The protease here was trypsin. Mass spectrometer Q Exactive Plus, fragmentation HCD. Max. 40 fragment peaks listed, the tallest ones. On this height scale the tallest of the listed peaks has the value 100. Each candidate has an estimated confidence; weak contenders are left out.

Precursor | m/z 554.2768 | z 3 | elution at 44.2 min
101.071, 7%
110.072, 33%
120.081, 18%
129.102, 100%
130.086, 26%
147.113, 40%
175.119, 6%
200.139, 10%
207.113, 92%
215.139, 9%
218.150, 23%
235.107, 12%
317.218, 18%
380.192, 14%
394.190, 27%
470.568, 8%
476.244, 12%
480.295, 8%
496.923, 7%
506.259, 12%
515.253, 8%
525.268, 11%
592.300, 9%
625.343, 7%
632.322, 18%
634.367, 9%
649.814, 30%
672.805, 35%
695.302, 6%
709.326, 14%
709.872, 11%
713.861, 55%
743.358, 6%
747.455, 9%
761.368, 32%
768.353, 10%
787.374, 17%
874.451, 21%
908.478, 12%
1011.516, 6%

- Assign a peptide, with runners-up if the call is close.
  SFKDTAHIEAEDVAK
Est. probability: 0.99
Alternative assignments: n/a

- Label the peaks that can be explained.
  147.113 y1
218.150 y2
317.218 y3
632.322 y6
761.368 y7
874.451 y8
1011.516 y9
506.259 y9++
592.300 y11++
649.814 y12++
713.861 y13++
476.244 y13+++
525.268 y14+++
235.107 b2
787.374 b7
394.190 b7++
515.253 b9++
672.805 b12++
129.102 y1-H2O
130.086 y1-NH3
200.139 y2-H2O
743.358 y7-H2O
207.113 a2
380.192 HIE internal
110.072 Imm-H
120.081 Imm-F